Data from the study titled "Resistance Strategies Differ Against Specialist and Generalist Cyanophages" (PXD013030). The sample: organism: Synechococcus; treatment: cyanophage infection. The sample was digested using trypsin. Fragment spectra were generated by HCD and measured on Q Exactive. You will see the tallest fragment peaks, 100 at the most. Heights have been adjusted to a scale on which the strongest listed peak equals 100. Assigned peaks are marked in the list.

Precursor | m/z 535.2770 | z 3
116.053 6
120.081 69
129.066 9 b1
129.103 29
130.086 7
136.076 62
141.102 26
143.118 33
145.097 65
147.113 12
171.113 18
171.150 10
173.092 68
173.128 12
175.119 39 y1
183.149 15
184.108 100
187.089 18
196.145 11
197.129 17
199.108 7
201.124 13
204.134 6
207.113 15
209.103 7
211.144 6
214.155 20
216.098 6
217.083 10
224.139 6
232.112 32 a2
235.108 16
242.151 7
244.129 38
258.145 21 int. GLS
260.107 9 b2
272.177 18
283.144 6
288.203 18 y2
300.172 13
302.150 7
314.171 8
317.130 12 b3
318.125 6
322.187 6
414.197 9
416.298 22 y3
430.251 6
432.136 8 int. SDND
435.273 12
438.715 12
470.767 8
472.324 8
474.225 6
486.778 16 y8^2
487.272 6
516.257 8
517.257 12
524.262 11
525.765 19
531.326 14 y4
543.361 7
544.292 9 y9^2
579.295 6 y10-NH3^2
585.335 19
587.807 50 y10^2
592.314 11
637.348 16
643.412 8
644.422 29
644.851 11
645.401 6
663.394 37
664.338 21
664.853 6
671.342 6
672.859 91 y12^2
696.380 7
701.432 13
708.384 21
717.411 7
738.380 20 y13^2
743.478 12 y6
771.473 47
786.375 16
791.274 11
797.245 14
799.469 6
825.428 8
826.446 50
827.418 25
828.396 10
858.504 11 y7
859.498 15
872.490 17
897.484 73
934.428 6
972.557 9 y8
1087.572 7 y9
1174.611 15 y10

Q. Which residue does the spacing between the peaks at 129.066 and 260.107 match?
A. The spacing comes out at 131.041. That corresponds to methionine (M), residue mass 131.040.

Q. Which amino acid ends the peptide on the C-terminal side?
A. R (arginine).

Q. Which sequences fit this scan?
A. [+57.0215]-AMGLSDNDVLDKLR
Match confidence: 85%
Next best: none